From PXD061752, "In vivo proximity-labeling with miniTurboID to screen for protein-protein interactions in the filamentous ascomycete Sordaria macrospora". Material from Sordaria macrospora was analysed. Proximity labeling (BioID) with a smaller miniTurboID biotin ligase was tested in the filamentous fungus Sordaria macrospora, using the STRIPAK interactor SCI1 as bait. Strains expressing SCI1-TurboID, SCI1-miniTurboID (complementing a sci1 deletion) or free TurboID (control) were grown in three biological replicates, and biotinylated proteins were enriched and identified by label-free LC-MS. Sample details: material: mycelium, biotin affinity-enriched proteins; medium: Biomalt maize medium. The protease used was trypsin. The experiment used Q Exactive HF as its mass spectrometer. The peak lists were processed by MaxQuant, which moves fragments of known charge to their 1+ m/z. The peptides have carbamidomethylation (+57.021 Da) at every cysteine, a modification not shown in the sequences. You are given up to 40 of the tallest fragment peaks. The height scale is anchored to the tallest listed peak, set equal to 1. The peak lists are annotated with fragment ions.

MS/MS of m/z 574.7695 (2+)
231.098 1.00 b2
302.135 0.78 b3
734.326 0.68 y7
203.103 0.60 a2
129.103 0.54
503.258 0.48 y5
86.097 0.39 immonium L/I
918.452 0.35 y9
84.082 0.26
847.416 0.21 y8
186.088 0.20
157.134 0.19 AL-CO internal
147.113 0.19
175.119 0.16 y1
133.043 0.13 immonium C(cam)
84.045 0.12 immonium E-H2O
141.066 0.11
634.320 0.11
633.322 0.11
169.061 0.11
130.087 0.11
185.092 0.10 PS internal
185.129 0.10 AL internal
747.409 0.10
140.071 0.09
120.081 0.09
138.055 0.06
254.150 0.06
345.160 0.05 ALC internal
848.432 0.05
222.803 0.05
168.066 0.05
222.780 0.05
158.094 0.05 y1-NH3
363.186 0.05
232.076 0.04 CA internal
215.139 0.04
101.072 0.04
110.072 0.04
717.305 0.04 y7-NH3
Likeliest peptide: TEALCAPSGSR (near certain, 99%)
Mods: only the fixed ones; Precursor mass error: -4.1 ppm; Intensity explained: 69%; Bond coverage: 5 of 10; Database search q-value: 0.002; Source protein: Ubiquitin-activating enzyme E1 1 (SMACR_01774, A0A8S9A3E3); Location: 415-425; Taxon: Sordaria macrospora; Neutral mass: 1147.524 Da